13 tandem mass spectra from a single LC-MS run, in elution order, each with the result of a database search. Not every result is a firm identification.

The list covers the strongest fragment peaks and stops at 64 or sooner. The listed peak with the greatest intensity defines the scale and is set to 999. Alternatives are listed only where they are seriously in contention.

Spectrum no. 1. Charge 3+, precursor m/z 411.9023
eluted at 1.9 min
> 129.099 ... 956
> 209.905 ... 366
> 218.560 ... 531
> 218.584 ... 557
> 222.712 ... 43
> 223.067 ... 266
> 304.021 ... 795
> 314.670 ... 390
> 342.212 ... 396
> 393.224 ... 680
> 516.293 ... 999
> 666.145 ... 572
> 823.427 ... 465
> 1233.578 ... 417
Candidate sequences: unidentified
Neutral mass: 1232.685 Da

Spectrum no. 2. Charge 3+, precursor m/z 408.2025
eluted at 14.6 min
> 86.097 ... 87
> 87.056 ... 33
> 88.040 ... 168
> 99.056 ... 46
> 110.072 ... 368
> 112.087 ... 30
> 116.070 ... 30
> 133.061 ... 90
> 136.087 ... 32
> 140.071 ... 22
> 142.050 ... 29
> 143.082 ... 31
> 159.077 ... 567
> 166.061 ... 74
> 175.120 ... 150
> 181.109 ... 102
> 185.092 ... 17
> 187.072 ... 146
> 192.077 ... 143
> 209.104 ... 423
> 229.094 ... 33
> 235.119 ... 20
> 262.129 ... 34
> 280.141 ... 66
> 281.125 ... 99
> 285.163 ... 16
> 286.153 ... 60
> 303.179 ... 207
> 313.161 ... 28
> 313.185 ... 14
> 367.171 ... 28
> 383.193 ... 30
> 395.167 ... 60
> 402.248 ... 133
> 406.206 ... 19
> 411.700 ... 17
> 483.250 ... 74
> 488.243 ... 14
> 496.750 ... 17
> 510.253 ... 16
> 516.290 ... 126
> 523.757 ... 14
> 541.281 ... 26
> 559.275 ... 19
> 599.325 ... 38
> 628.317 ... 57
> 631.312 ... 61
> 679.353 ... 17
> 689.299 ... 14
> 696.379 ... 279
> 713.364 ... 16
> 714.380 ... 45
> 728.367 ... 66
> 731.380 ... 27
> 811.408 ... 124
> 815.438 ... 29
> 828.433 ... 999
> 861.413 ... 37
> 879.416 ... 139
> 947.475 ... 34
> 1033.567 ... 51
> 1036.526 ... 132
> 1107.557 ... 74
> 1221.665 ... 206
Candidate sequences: none found
Neutral mass: 1221.586 Da

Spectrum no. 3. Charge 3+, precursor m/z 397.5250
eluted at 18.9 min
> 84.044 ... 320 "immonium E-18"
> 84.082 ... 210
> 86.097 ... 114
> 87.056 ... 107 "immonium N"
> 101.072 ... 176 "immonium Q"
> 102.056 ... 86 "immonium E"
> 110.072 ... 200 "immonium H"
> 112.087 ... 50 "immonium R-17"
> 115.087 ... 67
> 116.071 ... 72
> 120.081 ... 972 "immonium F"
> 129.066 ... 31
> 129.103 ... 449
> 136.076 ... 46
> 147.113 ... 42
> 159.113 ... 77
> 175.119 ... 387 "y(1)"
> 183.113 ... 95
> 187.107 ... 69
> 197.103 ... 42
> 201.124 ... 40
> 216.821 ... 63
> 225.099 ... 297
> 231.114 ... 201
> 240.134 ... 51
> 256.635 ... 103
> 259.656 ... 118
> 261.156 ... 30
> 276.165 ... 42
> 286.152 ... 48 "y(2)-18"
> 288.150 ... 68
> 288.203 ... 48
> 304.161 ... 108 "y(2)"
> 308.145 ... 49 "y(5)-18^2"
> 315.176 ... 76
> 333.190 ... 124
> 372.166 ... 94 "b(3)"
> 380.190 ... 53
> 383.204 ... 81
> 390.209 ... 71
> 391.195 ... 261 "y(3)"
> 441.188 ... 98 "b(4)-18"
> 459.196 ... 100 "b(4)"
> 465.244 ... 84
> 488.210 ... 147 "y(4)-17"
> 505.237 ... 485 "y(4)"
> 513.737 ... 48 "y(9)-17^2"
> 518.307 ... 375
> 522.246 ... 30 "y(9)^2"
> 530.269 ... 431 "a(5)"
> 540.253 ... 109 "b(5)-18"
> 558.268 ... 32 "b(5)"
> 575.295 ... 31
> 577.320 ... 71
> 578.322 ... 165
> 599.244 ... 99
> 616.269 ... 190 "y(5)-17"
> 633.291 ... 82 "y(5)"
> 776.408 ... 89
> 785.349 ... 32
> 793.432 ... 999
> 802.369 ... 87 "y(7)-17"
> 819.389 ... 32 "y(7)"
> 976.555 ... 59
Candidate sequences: {"FSHSVQNSER": "99%"}
Modifications: none
Theoretical neutral mass: 1189.5476 Da
Error: +4.7 ppm
Share of listed intensity explained: 50%
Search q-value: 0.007
Protein match: Late secretory pathway protein AVL9 homolog (AVL9, Q8NBF6)
Neutral mass: 1189.553 Da
Order not fixed by the main ion series: S2-H3

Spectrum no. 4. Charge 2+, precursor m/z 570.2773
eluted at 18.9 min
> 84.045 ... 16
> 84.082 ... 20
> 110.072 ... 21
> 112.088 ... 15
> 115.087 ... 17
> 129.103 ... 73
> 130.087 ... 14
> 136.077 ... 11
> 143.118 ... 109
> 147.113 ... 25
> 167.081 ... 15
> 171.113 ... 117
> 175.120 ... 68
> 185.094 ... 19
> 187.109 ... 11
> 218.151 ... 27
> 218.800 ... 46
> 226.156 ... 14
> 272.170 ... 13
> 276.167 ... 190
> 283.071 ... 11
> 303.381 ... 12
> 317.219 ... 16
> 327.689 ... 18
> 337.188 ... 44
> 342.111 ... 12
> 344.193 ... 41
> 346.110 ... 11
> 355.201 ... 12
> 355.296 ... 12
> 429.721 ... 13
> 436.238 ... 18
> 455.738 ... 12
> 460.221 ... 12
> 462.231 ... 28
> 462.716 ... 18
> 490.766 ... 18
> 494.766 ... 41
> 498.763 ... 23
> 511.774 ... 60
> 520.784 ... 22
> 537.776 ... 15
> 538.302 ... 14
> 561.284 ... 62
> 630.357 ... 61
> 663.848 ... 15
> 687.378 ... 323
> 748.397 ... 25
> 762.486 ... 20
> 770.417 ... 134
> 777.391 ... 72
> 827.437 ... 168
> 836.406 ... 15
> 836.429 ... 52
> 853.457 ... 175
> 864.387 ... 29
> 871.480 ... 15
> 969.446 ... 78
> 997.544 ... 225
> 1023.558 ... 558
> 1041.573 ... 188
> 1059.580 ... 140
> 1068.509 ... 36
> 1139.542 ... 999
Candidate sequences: not identified
Neutral mass: 1138.540 Da

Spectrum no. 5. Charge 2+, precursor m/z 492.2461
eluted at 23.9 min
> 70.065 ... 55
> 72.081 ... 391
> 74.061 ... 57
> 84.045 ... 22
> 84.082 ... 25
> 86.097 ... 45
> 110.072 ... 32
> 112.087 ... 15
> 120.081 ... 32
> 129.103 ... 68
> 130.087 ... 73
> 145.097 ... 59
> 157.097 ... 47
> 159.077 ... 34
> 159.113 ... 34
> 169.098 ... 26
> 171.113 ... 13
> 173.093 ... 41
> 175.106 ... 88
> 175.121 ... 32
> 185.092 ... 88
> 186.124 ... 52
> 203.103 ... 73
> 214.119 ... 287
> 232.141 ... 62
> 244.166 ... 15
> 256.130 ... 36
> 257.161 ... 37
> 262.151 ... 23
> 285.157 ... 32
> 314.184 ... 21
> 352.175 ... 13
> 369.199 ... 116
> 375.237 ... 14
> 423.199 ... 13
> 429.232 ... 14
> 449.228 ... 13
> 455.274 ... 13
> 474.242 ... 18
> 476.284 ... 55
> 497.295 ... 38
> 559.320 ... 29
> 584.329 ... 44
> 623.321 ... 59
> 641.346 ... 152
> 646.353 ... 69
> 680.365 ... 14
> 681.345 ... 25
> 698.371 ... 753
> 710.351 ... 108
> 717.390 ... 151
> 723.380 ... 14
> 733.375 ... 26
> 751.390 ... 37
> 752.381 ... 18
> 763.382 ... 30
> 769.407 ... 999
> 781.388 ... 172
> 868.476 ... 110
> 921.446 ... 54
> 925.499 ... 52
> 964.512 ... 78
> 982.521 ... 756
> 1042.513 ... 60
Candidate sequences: no peptide assigned
Neutral mass: 982.478 Da

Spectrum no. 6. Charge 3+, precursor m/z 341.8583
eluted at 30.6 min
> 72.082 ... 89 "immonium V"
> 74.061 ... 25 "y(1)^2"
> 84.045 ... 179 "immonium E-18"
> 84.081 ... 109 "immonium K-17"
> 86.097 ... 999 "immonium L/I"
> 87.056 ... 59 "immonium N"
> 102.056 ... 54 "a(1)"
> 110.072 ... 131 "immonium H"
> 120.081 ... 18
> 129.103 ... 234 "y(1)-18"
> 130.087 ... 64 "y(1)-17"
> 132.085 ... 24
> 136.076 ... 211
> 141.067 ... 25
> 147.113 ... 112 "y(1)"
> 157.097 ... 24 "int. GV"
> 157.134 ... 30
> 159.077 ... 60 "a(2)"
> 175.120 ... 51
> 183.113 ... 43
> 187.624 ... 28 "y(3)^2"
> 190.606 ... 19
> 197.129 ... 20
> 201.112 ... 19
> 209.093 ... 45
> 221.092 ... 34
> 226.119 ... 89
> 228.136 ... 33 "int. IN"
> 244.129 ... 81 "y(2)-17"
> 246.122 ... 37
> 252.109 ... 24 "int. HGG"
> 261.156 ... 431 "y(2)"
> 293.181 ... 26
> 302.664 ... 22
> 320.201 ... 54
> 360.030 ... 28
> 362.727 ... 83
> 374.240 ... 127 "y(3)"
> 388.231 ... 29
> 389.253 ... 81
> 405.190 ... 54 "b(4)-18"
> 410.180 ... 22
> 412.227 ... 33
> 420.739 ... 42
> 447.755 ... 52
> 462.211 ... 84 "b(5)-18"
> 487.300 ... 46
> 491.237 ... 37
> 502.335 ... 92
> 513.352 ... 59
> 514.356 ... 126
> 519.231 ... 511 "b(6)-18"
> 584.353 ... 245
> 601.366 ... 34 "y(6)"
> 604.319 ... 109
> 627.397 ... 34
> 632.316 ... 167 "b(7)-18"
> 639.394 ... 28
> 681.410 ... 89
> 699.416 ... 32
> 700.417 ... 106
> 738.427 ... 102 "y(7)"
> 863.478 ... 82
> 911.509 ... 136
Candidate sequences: {"EGVHGGLINK": "90%"}
Modifications: none
Theoretical neutral mass: 1022.5509 Da
Error: +2.1 ppm
Share of listed intensity explained: 62%
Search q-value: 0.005
Protein match: Profilin-1 (PFN1, P07737)
Neutral mass: 1022.553 Da
Order not fixed by the main ion series: E1-V3, G5-L7

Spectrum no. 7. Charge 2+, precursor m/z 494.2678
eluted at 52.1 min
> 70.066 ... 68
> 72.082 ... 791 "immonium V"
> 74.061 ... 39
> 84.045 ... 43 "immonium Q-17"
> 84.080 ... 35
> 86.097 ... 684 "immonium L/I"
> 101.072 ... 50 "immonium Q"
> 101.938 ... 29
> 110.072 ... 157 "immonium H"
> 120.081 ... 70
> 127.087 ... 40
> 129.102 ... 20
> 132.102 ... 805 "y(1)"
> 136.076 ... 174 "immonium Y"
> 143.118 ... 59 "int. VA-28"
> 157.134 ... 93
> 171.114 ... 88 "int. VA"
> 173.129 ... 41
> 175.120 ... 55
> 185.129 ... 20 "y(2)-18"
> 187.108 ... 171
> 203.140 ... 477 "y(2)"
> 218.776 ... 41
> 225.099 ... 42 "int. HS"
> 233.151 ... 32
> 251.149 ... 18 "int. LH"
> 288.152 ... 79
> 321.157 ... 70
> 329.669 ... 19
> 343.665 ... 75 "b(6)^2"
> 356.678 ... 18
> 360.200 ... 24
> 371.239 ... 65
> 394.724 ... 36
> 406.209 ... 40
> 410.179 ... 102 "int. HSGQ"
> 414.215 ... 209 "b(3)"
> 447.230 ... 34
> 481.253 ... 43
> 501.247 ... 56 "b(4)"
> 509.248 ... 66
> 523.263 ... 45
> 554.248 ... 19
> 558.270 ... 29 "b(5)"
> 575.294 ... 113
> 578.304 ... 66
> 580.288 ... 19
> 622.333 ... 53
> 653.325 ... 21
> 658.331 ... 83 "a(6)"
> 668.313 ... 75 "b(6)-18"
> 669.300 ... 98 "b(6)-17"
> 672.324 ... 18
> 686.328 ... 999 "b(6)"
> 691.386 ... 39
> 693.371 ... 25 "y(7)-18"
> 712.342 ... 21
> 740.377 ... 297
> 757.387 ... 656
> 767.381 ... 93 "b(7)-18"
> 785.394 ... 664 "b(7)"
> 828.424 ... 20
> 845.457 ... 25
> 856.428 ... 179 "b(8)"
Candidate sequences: {"YLHSGQVAL": "85%"}
Modifications: none
Theoretical neutral mass: 986.5185 Da
Error: +2.5 ppm
Share of listed intensity explained: 70%
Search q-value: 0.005
Protein match: VPS35 endosomal protein-sorting factor-like (VPS35L, Q7Z3J2)
Neutral mass: 986.521 Da
Order not fixed by the main ion series: Y1-H3

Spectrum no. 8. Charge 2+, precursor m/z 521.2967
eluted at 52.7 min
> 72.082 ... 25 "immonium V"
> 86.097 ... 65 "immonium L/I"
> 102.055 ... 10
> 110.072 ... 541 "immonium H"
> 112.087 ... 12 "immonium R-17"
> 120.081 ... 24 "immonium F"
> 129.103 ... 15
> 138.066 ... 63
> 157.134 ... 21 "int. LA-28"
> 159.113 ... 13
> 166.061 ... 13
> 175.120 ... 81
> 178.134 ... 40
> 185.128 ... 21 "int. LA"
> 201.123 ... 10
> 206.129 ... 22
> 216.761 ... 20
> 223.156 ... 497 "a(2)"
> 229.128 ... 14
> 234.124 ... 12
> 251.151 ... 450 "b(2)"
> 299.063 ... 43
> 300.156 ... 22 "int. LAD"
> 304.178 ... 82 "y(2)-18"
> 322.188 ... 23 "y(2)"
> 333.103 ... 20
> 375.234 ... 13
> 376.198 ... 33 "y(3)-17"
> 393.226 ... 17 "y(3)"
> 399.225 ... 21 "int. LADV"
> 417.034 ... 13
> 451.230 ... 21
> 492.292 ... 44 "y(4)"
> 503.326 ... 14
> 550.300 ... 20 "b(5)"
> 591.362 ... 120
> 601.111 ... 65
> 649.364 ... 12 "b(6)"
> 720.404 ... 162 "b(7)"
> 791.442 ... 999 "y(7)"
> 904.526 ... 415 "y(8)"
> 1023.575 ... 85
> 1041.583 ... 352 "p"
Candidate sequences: {"HLLADVARF": "80%"}
Neutral mass: 1040.579 Da

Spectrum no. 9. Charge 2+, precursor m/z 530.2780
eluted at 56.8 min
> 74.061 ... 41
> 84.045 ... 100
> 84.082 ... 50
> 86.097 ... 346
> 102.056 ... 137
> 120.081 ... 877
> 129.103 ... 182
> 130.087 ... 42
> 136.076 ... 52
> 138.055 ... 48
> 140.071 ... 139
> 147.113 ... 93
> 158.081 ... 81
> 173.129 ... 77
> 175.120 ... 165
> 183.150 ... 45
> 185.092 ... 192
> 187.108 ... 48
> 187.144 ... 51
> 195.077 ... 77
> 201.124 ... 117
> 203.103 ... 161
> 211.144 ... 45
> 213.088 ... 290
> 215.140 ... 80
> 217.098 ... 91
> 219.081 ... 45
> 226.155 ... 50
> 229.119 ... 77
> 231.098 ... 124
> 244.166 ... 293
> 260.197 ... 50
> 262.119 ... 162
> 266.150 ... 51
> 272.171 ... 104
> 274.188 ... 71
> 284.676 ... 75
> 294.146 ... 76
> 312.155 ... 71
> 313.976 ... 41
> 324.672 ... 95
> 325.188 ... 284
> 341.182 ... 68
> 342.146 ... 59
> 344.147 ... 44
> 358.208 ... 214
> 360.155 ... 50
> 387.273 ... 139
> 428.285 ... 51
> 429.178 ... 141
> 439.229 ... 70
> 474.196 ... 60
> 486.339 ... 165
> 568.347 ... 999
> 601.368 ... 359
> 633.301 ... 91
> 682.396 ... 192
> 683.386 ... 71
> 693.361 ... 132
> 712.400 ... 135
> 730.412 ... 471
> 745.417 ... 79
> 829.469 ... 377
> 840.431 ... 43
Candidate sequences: not identified
Neutral mass: 1058.541 Da

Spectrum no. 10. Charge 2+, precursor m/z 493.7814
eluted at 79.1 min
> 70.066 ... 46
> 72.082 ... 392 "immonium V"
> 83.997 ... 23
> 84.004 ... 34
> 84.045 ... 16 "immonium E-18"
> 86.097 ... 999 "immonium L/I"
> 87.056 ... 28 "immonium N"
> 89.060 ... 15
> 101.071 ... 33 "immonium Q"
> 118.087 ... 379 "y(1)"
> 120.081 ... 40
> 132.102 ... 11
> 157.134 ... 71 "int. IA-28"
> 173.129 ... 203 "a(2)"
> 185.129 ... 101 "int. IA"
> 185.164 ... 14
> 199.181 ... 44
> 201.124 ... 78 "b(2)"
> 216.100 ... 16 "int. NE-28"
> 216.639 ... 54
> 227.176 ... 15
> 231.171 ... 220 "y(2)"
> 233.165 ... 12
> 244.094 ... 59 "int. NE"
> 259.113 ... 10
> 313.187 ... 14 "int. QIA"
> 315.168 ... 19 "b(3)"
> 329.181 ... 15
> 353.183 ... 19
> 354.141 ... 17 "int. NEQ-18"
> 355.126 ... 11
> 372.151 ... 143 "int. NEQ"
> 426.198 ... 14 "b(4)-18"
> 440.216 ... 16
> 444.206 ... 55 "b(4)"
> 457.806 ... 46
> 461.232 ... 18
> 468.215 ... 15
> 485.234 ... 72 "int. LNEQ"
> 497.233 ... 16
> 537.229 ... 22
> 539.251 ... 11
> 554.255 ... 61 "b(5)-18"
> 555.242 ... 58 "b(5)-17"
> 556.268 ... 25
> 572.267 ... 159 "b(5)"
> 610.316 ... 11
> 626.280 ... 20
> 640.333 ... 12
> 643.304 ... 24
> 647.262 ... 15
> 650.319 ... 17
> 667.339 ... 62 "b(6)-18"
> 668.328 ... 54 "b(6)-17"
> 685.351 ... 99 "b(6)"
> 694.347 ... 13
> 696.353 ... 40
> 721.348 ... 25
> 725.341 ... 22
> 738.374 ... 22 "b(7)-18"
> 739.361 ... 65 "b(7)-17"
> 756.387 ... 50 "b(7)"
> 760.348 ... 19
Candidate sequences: {"SLNEQIALV": "90%"}
Modifications: none
Theoretical neutral mass: 985.5444 Da
Error: +3.9 ppm
Share of listed intensity explained: 83%
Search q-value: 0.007
Protein match: Acyl-CoA-binding domain-containing protein 5 (ACBD5, Q5T8D3)
Neutral mass: 985.548 Da
Order not fixed by the main ion series: S1-L2

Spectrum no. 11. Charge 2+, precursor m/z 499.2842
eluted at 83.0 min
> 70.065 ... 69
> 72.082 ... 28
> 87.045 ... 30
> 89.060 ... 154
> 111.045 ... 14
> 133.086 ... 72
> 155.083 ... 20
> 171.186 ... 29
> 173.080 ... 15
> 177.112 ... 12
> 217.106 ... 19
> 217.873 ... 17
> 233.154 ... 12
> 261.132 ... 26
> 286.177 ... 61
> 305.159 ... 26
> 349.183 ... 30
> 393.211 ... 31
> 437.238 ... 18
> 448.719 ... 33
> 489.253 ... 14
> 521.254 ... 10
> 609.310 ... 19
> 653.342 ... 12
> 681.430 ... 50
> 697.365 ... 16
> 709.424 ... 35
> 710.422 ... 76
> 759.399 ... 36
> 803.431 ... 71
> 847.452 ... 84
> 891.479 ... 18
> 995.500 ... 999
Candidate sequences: no peptide assigned
Neutral mass: 996.554 Da

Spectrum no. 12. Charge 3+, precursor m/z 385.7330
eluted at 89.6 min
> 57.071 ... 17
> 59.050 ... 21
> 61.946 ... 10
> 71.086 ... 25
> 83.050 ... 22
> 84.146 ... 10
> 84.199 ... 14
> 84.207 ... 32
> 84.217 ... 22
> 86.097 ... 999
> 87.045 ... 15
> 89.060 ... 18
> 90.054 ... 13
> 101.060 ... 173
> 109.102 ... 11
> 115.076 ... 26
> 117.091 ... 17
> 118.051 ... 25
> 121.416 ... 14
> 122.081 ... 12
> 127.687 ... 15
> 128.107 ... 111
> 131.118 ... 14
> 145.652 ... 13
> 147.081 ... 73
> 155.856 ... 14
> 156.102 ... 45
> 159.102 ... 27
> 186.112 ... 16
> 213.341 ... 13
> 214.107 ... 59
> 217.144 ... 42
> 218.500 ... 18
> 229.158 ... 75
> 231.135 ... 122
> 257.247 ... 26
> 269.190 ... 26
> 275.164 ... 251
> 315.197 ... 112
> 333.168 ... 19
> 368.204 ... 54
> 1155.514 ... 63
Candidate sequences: no reliable match
Neutral mass: 1154.177 Da

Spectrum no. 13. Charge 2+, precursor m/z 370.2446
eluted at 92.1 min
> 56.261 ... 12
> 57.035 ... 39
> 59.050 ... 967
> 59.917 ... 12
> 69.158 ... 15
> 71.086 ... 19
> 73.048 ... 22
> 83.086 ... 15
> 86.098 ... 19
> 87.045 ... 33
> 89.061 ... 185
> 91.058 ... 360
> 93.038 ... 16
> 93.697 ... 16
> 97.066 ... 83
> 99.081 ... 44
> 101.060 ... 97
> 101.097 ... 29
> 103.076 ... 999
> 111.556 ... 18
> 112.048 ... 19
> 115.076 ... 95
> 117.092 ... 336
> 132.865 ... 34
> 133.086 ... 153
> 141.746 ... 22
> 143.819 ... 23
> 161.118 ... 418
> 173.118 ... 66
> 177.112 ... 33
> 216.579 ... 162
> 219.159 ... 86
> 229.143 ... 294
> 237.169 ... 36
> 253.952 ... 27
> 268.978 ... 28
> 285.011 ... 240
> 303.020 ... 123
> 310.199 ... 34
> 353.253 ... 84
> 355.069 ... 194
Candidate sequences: unknown
Neutral mass: 738.475 Da

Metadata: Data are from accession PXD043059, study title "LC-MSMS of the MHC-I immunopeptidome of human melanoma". Organism(s): Homo sapiens. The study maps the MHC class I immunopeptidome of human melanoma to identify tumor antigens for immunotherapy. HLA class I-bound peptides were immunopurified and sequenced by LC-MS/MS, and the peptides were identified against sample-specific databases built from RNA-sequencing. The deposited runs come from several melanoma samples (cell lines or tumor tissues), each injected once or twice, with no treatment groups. Sample conditions: extract: MHC class I immunoprecipitated peptides. The spectra come from peptides that were not subjected to protease digestion. Instrument | orbitrap.